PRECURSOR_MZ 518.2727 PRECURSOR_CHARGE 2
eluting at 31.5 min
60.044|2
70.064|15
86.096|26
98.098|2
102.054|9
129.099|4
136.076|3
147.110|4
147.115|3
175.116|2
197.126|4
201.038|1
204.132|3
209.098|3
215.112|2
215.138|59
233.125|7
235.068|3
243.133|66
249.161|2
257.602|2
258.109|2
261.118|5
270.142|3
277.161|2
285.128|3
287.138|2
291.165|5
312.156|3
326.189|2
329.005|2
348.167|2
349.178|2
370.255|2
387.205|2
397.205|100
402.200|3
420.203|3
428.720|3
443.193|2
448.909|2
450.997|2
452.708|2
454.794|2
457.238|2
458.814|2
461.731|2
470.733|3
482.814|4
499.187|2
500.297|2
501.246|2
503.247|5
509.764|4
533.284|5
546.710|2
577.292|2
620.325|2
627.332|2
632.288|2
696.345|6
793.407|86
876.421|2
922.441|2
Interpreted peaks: 60.044 imm S, 70.064 imm P, 86.096 imm L/I, 102.054 imm E, 136.076 imm Y, 147.115 y1, 204.132 y2, 215.138 a2, 243.133 b2, 291.165 y3, 397.205 y7++, 402.200 y4-H2O, 420.203 y4, 461.731 y8++, 503.247 b4, 509.764 precursor-NH3++, 533.284 y5, 696.345 y6, 793.407 y7, 922.441 y8
Putative peptide: LEPYLESGK
How sure: high
PTMs: none | Chemical formula: C47H74N10O16 | Mass error: +2.3 ppm | Backbone bonds with an ion: 8 of 8 | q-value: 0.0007 | Protein match: Quinone oxidoreductase-like protein (L484_020497, W9S0M4) | Protein positions: 277-285 | Residues whose order the peaks leave open: none

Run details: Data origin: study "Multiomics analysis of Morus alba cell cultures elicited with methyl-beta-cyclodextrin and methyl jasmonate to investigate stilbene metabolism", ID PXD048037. Species: Morus alba. Recorded for this sample: material: suspension culture cells; extract: total protein, phenol extraction, tryptic digest. Protease for the digest: trypsin. Acquired on 6550 iFunnel Q-TOF LC/MS with CID.